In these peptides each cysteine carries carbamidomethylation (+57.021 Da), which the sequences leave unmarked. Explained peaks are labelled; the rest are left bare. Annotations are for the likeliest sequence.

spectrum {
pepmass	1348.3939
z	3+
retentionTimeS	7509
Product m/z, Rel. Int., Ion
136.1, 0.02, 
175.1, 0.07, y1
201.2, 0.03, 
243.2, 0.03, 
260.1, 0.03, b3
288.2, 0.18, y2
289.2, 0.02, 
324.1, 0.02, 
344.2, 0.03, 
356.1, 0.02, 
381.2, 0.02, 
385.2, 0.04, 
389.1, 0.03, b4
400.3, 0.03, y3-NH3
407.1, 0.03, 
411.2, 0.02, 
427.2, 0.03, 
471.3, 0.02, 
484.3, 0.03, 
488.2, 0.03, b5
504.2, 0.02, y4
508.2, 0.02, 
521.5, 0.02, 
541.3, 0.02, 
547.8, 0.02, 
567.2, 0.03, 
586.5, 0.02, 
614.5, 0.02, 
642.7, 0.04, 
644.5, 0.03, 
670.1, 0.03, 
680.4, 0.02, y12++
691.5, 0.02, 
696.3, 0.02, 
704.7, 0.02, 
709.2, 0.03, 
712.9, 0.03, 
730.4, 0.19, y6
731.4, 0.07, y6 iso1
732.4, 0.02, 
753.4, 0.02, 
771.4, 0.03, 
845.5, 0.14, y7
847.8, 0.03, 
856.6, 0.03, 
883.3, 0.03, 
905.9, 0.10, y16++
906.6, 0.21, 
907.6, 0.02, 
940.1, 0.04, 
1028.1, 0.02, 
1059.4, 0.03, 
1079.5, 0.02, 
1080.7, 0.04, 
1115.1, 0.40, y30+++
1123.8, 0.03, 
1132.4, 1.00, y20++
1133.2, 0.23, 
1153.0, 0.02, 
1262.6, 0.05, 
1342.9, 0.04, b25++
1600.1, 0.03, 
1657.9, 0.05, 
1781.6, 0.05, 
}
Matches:
- SGDEVVDQVVRPTGLLDPIIEVRPVATQVDDLLSEIR [90%]
Mods: none
Chemical formula: C176H296N48O60
Theoretical neutral mass: 4042.1586 Da
Precursor mass error: +0.3 ppm
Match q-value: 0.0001
Neutral mass: 4042.160 Da

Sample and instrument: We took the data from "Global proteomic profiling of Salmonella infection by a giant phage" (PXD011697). Species of origin: Salmonella phage SPN3US. Recorded for this sample: material: cells; medium: M9CA medium with glucose. The enzyme used for digestion was trypsin. The mass spectrometer used for acquisition was Orbitrap Fusion Lumos. Fragments were measured at unit resolution, so match them within 0.5 m/z.